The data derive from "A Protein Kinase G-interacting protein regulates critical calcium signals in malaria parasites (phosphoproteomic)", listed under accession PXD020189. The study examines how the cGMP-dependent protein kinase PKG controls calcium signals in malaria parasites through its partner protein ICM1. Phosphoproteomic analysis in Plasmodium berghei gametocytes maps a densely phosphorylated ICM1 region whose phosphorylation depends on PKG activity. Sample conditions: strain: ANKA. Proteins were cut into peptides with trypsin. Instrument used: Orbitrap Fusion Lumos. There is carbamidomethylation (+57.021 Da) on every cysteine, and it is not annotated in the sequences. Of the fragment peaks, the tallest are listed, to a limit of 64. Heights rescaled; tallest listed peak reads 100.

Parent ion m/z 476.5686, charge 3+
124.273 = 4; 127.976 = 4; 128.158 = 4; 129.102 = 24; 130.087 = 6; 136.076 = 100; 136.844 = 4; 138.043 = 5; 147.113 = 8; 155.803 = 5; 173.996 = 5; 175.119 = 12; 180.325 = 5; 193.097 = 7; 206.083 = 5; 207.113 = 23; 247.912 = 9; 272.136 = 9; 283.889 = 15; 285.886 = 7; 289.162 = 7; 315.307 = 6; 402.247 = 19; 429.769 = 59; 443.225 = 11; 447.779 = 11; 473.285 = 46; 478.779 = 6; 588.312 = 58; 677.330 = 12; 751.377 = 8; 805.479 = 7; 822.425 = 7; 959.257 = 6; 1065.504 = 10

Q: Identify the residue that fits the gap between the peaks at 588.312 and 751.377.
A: Gap: 163.065 | Match: tyrosine (Y) | Residue mass: 163.063

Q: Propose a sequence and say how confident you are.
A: AYKENAYDALNR - confident

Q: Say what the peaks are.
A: 136.076 (immonium Y) | 175.119 (y1) | 207.113 (a2) | 272.136 (y2-17) | 289.162 (y2) | 402.247 (y3) | 443.225 (int(KENA)) | 473.285 (y4) | 588.312 (y5) | 677.330 (b6) | 751.377 (y6) | 1065.504 (y9)